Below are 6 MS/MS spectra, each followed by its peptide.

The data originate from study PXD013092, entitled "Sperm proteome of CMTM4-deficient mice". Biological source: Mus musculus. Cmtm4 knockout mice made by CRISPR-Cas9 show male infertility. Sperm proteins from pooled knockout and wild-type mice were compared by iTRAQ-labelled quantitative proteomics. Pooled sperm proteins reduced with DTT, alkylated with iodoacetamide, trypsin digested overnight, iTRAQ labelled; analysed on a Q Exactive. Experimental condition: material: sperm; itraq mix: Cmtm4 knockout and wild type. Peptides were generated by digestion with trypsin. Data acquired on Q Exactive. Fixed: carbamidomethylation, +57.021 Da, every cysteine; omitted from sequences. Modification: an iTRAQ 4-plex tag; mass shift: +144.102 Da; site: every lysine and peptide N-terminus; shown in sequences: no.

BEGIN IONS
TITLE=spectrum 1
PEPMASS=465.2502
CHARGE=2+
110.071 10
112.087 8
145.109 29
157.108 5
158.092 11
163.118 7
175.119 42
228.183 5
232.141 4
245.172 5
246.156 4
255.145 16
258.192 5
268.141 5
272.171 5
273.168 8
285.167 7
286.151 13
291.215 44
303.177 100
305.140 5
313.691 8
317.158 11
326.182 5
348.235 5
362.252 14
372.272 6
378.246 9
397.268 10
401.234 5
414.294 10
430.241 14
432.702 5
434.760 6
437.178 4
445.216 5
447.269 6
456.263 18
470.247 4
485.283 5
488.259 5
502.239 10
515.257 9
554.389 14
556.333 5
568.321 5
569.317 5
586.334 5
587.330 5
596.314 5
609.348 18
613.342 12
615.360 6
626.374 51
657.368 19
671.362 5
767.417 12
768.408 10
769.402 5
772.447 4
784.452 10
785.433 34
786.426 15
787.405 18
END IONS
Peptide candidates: {"GDQGPVGR": "90%"}
What each peak is:
175.119 → y1
145.109 → tag ion
613.342 → y6
317.158 → b2
158.092 → y1-NH3
502.239 → b4
112.087 → imm(R-NH3)
157.108 → y1-H2O
485.283 → y5
445.216 → b3
596.314 → y6-NH3
232.141 → y2

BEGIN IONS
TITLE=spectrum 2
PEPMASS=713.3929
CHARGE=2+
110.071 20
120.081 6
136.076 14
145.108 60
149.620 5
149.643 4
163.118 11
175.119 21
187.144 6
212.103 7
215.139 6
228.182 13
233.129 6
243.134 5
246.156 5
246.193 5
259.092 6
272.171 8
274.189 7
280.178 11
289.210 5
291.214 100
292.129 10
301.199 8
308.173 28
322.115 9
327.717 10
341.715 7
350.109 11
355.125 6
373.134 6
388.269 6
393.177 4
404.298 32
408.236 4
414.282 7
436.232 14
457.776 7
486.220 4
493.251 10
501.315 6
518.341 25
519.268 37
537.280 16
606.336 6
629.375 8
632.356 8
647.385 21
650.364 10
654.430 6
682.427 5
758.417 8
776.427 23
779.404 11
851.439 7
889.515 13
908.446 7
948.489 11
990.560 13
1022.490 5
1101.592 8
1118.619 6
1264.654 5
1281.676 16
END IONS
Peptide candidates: {"YQTIEENIK": "99%"}
What each peak is:
291.214 → y1
145.108 → tag ion
519.268 → b3-H2O
404.298 → y2
308.173 → b1
518.341 → y3
776.427 → y5
647.385 → y4
537.280 → b3
436.232 → b2
136.076 → imm(Y)
990.560 → y7
889.515 → y6
779.404 → b5
280.178 → a1
650.364 → b4
1101.592 → y8-NH3
758.417 → y5-H2O
629.375 → y4-H2O
632.356 → b4-H2O
908.446 → b6
274.189 → y1-NH3
1118.619 → y8
501.315 → y3-NH3
215.139 → int(TI)
259.092 → int(EE)
187.144 → int(TI-CO)
373.134 → int(EEN)
355.125 → int(EEN-H2O)
243.134 → int(IE)
1022.490 → b7
408.236 → a2
486.220 → int(IEEN)

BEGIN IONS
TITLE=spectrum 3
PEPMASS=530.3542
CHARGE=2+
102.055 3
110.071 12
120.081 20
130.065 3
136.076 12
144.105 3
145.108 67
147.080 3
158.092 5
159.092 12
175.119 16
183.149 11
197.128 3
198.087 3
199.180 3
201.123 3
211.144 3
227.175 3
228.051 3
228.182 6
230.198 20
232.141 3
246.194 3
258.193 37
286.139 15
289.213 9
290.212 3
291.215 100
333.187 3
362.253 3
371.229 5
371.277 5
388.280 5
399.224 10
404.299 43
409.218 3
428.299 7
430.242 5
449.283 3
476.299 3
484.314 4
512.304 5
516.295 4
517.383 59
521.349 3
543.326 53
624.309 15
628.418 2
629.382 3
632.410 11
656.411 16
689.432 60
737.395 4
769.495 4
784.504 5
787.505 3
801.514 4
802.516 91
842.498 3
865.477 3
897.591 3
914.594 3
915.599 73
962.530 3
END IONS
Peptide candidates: {"ILGDLLK": "98%"}
What each peak is:
291.215 → y1
802.516 → y6
145.108 → tag ion
689.432 → y5
517.383 → y3
543.326 → b4
404.299 → y2
258.193 → b1
230.198 → a1
656.411 → b5
286.139 → int(LGD)
632.410 → y4
399.224 → int(LGDL)
428.299 → b3
371.277 → b2
784.504 → y6-H2O
769.495 → b6
521.349 → parent-H2O^2
227.175 → int(LL)
199.180 → int(LL-CO)
628.418 → a5

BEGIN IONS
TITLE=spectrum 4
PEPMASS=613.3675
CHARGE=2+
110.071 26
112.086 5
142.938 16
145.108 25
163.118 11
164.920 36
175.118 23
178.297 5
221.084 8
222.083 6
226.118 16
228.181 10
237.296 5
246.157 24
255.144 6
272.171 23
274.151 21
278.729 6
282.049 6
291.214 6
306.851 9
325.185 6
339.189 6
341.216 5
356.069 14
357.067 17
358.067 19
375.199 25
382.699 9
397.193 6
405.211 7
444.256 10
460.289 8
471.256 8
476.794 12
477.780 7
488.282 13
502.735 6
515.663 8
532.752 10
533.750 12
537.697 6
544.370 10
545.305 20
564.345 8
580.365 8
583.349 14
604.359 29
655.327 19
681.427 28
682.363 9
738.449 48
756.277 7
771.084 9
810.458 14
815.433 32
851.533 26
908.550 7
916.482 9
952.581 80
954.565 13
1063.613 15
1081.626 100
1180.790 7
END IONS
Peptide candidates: {"ETLGHKPR": "99%"}
What each peak is:
952.581 → y7
738.449 → y5
604.359 → parent-H2O^2
681.427 → y4
851.533 → y6
110.071 → imm(H)
145.108 → tag ion
375.199 → b2
246.157 → a1
272.171 → y2
175.118 → y1
274.151 → b1
545.305 → b4
954.565 → b6
488.282 → b3
476.794 → y7^2
544.370 → y3
682.363 → b5
580.365 → int(LGHK)
460.289 → a3
477.780 → b6^2
255.144 → y2-NH3
341.216 → y4^2
112.086 → imm(R-NH3)

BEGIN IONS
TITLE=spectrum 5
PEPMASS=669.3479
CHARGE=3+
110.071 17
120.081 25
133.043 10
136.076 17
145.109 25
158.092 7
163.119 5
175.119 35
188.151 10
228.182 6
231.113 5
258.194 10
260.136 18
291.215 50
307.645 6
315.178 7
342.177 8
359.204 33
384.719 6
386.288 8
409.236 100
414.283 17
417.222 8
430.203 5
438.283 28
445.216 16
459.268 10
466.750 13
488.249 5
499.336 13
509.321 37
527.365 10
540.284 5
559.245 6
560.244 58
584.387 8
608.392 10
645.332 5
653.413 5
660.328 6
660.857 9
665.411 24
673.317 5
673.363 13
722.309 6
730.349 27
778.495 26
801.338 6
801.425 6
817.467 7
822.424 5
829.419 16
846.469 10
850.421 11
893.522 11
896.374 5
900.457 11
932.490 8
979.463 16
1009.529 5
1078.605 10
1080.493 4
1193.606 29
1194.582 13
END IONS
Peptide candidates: {"IIQHCSNYSTQELLR": "90%"}
What each peak is:
175.119 → y1
730.349 → b11-NH3^2
145.109 → tag ion
136.076 → imm(Y)
110.071 → imm(H)
499.336 → b3
133.043 → imm(C(cam))
846.469 → y7
258.194 → b1
158.092 → y1-NH3
1009.529 → y8

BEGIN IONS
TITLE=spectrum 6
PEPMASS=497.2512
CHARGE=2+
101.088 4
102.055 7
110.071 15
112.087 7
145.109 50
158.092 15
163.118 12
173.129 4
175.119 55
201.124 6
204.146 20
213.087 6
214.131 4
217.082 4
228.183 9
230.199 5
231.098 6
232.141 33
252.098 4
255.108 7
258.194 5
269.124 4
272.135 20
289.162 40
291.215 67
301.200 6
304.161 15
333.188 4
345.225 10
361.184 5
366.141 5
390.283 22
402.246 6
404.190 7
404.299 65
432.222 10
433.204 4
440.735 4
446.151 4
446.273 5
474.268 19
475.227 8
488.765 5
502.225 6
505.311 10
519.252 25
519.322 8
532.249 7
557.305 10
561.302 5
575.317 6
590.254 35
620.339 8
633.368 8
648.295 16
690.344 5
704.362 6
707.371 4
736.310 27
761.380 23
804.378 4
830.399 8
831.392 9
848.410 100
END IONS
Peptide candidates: {"ISSEEER": "95%"}
What each peak is:
175.119 → y1
145.109 → tag ion
736.310 → y6
158.092 → y1-NH3
304.161 → y2
345.225 → b2
112.087 → imm(R-NH3)
102.055 → imm(E)
258.194 → b1
561.302 → b4
230.199 → a1
690.344 → b5
433.204 → y3